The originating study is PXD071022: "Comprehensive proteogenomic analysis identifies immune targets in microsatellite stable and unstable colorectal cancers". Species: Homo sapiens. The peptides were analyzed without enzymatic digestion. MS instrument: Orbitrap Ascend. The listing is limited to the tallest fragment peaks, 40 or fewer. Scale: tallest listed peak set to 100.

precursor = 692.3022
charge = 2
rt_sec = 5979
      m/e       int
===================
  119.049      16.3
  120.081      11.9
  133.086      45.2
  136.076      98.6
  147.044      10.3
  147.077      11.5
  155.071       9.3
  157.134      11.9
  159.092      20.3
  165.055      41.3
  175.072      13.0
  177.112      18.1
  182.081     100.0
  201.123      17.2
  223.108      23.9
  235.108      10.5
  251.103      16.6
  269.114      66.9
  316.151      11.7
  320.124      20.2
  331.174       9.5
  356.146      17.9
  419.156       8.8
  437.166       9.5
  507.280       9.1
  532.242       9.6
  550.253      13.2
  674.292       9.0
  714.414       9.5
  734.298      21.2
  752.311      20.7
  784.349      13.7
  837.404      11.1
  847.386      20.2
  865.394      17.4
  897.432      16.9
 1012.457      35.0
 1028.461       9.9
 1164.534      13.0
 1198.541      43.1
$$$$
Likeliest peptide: LSDSFSDLYSSY, near certain
Modifications: none
Elemental formula: C62H86N12O24
Bond coverage: 8 of 11
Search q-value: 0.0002
Source protein: Nucleoporin NDC1 (NDC1, Q9BTX1)
Protein positions: 58-69
Observed mass: 1382.590 Da
Peak assignments: y1 +Y (182.08); y2 +S (269.11); y3 +S (356.15); b2 +LS (201.12); b3 +D (316.15); b5 +SF (550.25); b7 +SD (752.31); b8 +L (865.39); b9 +Y (1028.46); y2-H2O (251.10); b5-H2O (532.24); b7-H2O (734.30); b8-H2O (847.39); a8 (837.40); internal SS-CO (147.08); internal SS (175.07); internal SF (235.11); internal SDSF (437.17); imm F (120.08); imm Y (136.08)